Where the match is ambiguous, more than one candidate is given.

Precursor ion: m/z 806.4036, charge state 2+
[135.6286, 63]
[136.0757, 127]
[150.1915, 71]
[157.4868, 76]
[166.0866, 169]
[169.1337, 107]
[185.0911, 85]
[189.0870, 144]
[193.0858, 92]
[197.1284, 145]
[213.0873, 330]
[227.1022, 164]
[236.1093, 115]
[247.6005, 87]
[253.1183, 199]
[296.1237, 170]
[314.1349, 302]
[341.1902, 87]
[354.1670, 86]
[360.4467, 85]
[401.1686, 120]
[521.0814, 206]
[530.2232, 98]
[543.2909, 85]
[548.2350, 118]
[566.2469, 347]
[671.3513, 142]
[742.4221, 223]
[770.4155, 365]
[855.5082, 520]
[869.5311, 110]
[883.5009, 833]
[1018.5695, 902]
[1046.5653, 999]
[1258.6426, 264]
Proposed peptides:
#1 GTLRDQVIYPDTSF (99%)
Elemental formula: C72H110N18O24
Share of listed intensity explained: 81%
Cleavages seen: 8 of 13
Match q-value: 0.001
Protein: ABC transporter domain-containing protein (pmp-1, Q18597)
Position in protein: 523-536
Precursor neutral mass: 1610.793 Da
Explained peaks: 166.0866 y1 +F; 253.1183 y2 +S; 354.1670 y3 +T; 566.2469 y5 +PD; 543.2909 b5; 671.3513 b6 +Q; 770.4155 b7 +V; 883.5009 b8 +I; 1046.5653 b9 +Y; 1258.6426 b11 +PD; 548.2350 y5-H2O; 742.4221 a7; 855.5082 a8; 1018.5695 a9; 185.0911 int PD-CO; 189.0870 int TS; 213.0873 int PD; 296.1237 int PDT-H2O; 314.1349 int PDT; 401.1686 int PDTS; 136.0757 imm Y

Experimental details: Sample: Caenorhabditis elegans. Recorded for this sample: strain: syp-4::ha(ie29); gfp::cosa-1(meIs8); genotype: HA-tagged SYP-4, GFP-tagged COSA-1; material: meiotic nuclei from germline; time: young adult (48 hours after L1); medium: peptone-enriched nematode growth medium with E. coli OP50; treatment: bait: anti-HA antibody (SYP-4::HA); extract: anti-HA immunoprecipitation, in-gel digestion. The peptides result from digestion with chymotrypsin.